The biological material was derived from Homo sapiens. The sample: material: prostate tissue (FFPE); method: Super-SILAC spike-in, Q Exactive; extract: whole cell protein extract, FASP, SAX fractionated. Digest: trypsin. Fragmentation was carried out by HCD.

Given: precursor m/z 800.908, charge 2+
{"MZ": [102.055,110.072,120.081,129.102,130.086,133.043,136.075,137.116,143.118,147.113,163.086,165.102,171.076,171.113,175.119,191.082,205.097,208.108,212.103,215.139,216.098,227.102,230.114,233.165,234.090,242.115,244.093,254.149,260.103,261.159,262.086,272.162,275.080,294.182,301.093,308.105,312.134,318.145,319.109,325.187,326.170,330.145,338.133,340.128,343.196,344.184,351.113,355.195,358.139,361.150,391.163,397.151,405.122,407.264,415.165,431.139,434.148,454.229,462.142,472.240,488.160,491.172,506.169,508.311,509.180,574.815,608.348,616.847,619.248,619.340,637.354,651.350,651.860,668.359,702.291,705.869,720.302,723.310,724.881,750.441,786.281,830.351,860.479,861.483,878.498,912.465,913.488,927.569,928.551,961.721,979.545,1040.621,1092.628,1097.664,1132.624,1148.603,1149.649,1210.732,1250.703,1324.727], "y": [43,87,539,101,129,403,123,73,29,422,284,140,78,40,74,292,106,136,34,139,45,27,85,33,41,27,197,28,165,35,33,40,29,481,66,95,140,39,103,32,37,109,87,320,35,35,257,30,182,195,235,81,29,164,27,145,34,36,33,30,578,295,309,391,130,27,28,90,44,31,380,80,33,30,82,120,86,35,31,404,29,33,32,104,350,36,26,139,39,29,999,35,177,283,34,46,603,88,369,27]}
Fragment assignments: 102.06 imm(E) | 120.08 imm(F) | 129.10 y1-H2O | 130.09 y1-NH3 | 133.04 imm(C(cam)) | 143.12 int. GL-CO | 147.11 y1 | 163.09 a1 | 171.11 int. GL | 191.08 b1 | 212.10 int. TQ-H2O | 215.14 int. LT | 230.11 int. TQ | 233.17 int. LF-CO | 234.09 int. C(cam)T-CO | 254.15 int. TGL-H2O | 261.16 int. LF | 262.09 int. C(cam)T | 272.16 int. TGL | 294.18 y2 | 319.11 int. C(cam)TG | 325.19 int. LTQ-H2O | 326.17 int. IET-H2O | 343.20 int. LTQ | 344.18 int. IET | 351.11 b2 | 407.26 y3 | 434.15 b3-H2O | 472.24 int. TQIE | 491.17 b4-H2O | 508.31 y4 | 509.18 b4 | 616.85 y11-H2O++ | 619.34 y5-H2O | 637.35 y5 | 705.87 y12++ | 723.31 b6 | 750.44 y6 | 860.48 y7-H2O | 878.50 y7 | 979.55 y8 | 1092.63 y9 | 1132.62 y10-NH3 | 1149.65 y10 | 1250.70 y11
Putative peptide: (carb)-FC(cam)TGLTQIETLFK - 0.99
Modified residues: carbamylation on the N-terminus and carbamidomethylation on C2 | Molecular formula: C72H113N17O22S | Calculated mass: 1599.7967 Da | Bonds covered: 12 of 12 | Source protein: Creatine kinase B-type (CKB, P12277) | Position in protein: 253-265 | Species: Homo sapiens | Neutral mass: 1599.801 Da | Residues the ladder does not order: none